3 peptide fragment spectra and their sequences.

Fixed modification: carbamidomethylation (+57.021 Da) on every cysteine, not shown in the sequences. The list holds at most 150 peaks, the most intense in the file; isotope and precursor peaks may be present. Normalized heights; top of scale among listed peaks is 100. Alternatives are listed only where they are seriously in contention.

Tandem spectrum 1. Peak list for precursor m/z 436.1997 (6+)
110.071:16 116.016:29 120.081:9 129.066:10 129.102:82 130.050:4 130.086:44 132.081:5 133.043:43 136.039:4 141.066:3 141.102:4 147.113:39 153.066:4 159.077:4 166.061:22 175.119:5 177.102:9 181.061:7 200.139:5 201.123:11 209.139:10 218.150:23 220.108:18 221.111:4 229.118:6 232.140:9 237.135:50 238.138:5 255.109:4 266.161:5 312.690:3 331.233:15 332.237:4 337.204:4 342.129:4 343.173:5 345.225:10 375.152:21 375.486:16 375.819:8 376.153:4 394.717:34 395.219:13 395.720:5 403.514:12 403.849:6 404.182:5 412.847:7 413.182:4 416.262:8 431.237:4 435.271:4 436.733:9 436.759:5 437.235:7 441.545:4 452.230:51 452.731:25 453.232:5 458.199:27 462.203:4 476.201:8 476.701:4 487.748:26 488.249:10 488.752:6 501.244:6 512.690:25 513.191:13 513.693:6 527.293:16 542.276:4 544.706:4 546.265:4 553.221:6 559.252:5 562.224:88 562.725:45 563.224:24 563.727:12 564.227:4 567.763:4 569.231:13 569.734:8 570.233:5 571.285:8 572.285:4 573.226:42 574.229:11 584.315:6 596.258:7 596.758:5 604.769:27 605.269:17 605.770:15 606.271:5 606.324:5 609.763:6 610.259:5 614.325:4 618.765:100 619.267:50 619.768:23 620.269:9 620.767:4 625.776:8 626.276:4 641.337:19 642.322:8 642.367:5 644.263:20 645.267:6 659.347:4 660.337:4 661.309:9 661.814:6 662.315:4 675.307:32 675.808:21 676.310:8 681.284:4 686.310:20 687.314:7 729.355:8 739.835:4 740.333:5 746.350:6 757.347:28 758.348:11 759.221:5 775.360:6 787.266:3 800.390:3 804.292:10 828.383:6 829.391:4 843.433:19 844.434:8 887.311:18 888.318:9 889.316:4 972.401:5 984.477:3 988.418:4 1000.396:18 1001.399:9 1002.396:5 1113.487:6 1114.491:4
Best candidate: VHKECCHGDLLECADDRADLAK (prob. 0.99)
Calculated mass: 2611.1577 Da
Mass error: -1.2 ppm
Protein match: Albumin (ALB, P02769)
Protein positions: 264-285
Labelled peaks: 110.071 -> imm. H, 129.102 -> y1-H2O+, 130.086 -> y1-NH3+, 133.043 -> imm. C(cam), 147.113 -> y1+, 200.139 -> y2-H2O+, 201.123 -> y2-NH3+, 209.139 -> a2+, 218.150 -> y2+, 229.118 -> internal DL, 237.135 -> b2+, 238.138 -> b2+ isotope, 266.161 -> internal HK, 331.233 -> y3+, 332.237 -> y3+ isotope, 337.204 -> y6++, 343.173 -> internal DRA, 375.152 -> b9+++, 375.486 -> b9+++ isotope, 375.819 -> b9+++ 2nd isotope, 376.153 -> b9+++ 3rd isotope, 394.717 -> y7++, 395.219 -> y7++ isotope, 395.720 -> y7++ 2nd isotope, 412.847 -> b10+++, 413.182 -> b10+++ isotope, 452.230 -> y8++, 452.731 -> y8++ isotope, 453.232 -> y8++ 2nd isotope, 458.199 -> internal ADDR, 476.201 -> b7++, 476.701 -> b7++ isotope, 487.748 -> y9++, 488.249 -> y9++ isotope, 488.752 -> y9++ 2nd isotope, 553.221 -> b9-H2O++, 559.252 -> y10-NH3++, 562.224 -> b9++, 562.725 -> b9++ isotope, 563.224 -> b9++ 2nd isotope, 563.727 -> b9++ 3rd isotope, 567.763 -> y10++, 609.763 -> b10-H2O++, 618.765 -> b10++, 619.267 -> b10++ isotope, 619.768 -> b10++ 2nd isotope, 620.269 -> b10++ 3rd isotope, 675.307 -> b11++, 675.808 -> b11++ isotope, 676.310 -> b11++ 2nd isotope, 739.835 -> b12++, 740.333 -> b12++ isotope

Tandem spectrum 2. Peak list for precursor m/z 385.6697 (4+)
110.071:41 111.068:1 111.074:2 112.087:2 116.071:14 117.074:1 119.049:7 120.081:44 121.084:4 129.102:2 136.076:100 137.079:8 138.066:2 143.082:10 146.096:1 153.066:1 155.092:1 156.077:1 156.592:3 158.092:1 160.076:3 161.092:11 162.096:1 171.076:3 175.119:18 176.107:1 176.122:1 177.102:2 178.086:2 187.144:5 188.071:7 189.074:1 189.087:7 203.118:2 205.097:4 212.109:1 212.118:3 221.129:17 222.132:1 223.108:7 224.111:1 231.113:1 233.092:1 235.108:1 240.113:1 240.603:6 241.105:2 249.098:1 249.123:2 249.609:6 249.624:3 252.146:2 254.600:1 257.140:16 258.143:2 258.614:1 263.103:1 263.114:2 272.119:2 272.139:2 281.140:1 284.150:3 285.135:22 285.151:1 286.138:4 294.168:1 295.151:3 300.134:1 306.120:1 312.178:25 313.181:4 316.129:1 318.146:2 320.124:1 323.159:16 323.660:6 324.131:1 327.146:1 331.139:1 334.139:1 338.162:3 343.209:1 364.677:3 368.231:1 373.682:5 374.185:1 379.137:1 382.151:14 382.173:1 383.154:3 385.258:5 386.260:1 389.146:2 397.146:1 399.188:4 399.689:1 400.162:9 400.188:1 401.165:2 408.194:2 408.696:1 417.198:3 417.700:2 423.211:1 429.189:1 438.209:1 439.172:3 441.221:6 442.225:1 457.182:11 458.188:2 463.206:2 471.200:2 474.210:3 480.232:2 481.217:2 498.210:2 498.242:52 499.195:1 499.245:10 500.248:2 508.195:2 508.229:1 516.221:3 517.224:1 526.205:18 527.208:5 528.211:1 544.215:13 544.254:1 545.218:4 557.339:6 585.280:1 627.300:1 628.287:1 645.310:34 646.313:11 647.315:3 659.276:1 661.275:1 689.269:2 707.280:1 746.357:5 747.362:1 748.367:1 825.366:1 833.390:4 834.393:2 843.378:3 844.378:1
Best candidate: HFDGSYSTFGEHR (prob. 0.99)
Calculated mass: 1538.6539 Da
Mass error: -2.7 ppm
Protein match: Alpha-2-macroglobulin (A2M, Q7SIH1)
Protein positions: 1057-1069
Labelled peaks: 110.071 -> imm. H, 111.074 -> imm. H isotope, 112.087 -> imm. R-NH3, 120.081 -> imm. F, 121.084 -> imm. F isotope, 136.076 -> imm. Y, 137.079 -> imm. Y isotope, 156.592 -> y2++, 158.092 -> y1-NH3+, 161.092 -> internal ST-CO, 162.096 -> internal ST-CO isotope, 171.076 -> internal ST-H2O, 175.119 -> y1+, 176.122 -> y1+ isotope, 177.102 -> internal FG-CO, 189.087 -> internal ST, 205.097 -> internal FG, 212.109 -> y3-H2O++, 221.129 -> internal TF-CO, 222.132 -> internal TF-CO isotope, 231.113 -> internal TF-H2O, 235.108 -> internal FD-CO, 249.123 -> internal TF, 249.624 -> y4++, 257.140 -> a2+, 258.143 -> a2+ isotope, 263.103 -> internal FD, 285.135 -> b2+, 286.138 -> b2+ isotope, 294.168 -> y2-H2O+, 295.151 -> y2-NH3+, 306.120 -> internal GEH-H2O, 312.178 -> y2+, 313.181 -> y2+ isotope, 316.129 -> internal FGE-H2O, 320.124 -> internal FDG, 323.159 -> y5++, 323.660 -> y5++ isotope, 324.131 -> internal GEH, 334.139 -> internal FGE, 364.677 -> y6-H2O++, 373.682 -> y6++, 374.185 -> y6++ isotope, 382.151 -> b3-H2O+, 383.154 -> b3-H2O+ isotope, 400.162 -> b3+, 401.165 -> b3+ isotope, 408.194 -> y7-H2O++, 408.696 -> y7-H2O++ isotope, 417.198 -> y7++, 417.700 -> y7++ isotope, 423.211 -> y3-H2O+, 429.189 -> a4+, 439.172 -> b4-H2O+, 441.221 -> y3+, 442.225 -> y3+ isotope, 457.182 -> b4+, 458.188 -> b4+ isotope, 471.200 -> internal FGEH, 480.232 -> y4-H2O+, 481.217 -> y4-NH3+, 498.242 -> y4+, 499.245 -> y4+ isotope, 500.248 -> y4+ 2nd isotope, 516.221 -> a5+, 517.224 -> a5+ isotope, 526.205 -> b5-H2O+, 527.208 -> b5-H2O+ isotope, 528.211 -> b5-H2O+ 2nd isotope, 544.215 -> b5+, 545.218 -> b5+ isotope, 627.300 -> y5-H2O+, 628.287 -> y5-NH3+, 645.310 -> y5+, 646.313 -> y5+ isotope, 647.315 -> y5+ 2nd isotope, 689.269 -> b6-H2O+, 707.280 -> b6+, 746.357 -> y6+, 747.362 -> y6+ isotope, 748.367 -> y6+ 2nd isotope, 833.390 -> y7+, 834.393 -> y7+ isotope

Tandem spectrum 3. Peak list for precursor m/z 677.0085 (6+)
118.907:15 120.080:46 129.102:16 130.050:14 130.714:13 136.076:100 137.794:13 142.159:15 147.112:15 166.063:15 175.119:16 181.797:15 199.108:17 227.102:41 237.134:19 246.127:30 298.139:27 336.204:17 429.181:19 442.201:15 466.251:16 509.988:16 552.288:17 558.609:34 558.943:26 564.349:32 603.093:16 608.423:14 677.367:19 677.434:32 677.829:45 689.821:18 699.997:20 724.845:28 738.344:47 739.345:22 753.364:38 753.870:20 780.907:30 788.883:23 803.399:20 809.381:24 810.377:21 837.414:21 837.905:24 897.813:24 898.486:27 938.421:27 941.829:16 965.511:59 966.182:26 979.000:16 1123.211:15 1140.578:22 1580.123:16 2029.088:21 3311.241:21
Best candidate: VHVSEEGAEPEAMLEVLGPKPALPAGTEDTAKEDAANRK (prob. 0.90)
Calculated mass: 4056.0110 Da
Mass error: -0.9 ppm
Protein match: Gelsolin (GSN, Q3SX14)
Protein positions: 207-245
Labelled peaks: 129.102 -> y1-H2O+, 147.112 -> y1+, 237.134 -> b2+, 298.139 -> internal AEP, 336.204 -> b3+, 429.181 -> internal PEAM, 466.251 -> y8++, 558.609 -> y16+++, 558.943 -> y16+++ isotope, 724.845 -> y13++, 738.344 -> b7+, 739.345 -> b7+ isotope, 753.364 -> y14++, 753.870 -> y14++ isotope, 788.883 -> y15++, 803.399 -> y7+, 809.381 -> b8+, 810.377 -> b8+ isotope, 837.414 -> y16++, 897.813 -> y26+++, 938.421 -> b9+

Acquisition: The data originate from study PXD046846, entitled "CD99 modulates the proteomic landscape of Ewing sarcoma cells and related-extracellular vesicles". This one is from Homo sapiens. Digestion enzyme: trypsin. Tandem mass spectra were obtained on Q Exactive.